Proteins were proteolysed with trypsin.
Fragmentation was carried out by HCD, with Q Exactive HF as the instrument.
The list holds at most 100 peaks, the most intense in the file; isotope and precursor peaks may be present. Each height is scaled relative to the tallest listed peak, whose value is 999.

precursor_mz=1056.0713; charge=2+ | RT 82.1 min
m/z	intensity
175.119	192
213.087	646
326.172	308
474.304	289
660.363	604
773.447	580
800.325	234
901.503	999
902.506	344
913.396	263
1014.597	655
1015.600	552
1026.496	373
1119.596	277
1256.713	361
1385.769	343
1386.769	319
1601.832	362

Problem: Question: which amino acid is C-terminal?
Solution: R = arginine.

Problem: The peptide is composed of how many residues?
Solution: 19 amino acid residues.

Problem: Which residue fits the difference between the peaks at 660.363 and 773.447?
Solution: The gap is 113.084, which matches leucine or isoleucine (L/I), residue mass 113.084.

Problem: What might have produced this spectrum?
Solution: IAPDLSEEELIQIADSLVR (firm, 99%)

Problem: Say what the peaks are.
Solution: y1+ (175.119), internal-PD (213.087), internal-PDL (326.172), y4+ (474.304), y6+ (660.363), y7+ (773.447), y8+ (901.503), y8+ isotope (902.506), y9+ (1014.597), y9+ isotope (1015.600), y11+ (1256.713), y12+ (1385.769), y12+ isotope (1386.769), y14+ (1601.832)

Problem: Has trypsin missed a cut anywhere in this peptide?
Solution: No missed cleavages.